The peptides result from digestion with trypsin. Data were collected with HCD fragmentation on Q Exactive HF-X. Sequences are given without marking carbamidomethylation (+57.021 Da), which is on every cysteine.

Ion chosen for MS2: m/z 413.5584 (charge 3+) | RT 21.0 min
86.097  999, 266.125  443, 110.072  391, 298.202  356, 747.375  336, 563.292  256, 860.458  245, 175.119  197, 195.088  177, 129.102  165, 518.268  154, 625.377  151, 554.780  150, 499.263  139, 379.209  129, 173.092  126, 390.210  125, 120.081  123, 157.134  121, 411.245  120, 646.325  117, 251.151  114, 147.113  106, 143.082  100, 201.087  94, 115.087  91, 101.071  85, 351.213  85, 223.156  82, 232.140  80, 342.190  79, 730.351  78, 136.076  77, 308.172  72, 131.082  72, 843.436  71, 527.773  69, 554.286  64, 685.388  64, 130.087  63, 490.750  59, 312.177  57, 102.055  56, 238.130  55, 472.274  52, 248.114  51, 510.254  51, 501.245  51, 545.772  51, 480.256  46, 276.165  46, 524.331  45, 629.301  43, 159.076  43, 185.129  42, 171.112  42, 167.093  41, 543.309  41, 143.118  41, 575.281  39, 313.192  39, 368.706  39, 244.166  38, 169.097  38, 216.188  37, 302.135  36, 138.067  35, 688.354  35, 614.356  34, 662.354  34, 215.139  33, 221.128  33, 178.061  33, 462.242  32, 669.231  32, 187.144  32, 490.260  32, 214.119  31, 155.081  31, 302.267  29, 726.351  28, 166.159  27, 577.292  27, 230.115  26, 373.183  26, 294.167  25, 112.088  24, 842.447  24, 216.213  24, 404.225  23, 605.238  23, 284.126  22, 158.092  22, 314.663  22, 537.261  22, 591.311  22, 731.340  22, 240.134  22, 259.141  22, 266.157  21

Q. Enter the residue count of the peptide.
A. Residue count: 11.

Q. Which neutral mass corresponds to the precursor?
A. The neutral mass is 1237.653 Da, from (m/z − 1.00728) × 3.

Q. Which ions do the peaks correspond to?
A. 86.097 [imm(L/I)], 101.071 [imm(Q)], 110.072 [imm(H)], 112.088 [imm(R-NH3)], 157.134 [a_2], 158.092 [y_1-NH3], 167.093 [int. GH-CO], 175.119 [y_1], 185.129 [b_2], 187.144 [int. LT-CO], 195.088 [int. GH], 215.139 [int. LT], 223.156 [int. HL-CO], 230.115 [int. TQ], 251.151 [int. HL], 259.141 [y_2-NH3], 266.125 [int. AGH], 276.165 [y_2], 308.172 [int. GHL], 314.663 [y_5-H2O++], 351.213 [a_4], 373.183 [y_3-NH3], 379.209 [b_4], 390.210 [y_3], 480.256 [int. HLTQ], 490.260 [y_8-H2O++], 490.750 [y_8-NH3++], 499.263 [y_8++], 501.245 [y_4-NH3], 518.268 [y_4], 527.773 [y_9++], 554.286 [y_10-H2O++], 554.780 [y_10-NH3++], 563.292 [y_10++], 629.301 [y_5-NH3], 646.325 [y_5], 730.351 [y_6-NH3], 747.375 [y_6], 842.447 [y_7-H2O], 843.436 [y_7-NH3], 860.458 [y_7]

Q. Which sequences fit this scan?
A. IAGHLTQQNTR [confident, 99%]

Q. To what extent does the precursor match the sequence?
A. Expected m/z 413.5582; deviation +0.5 ppm.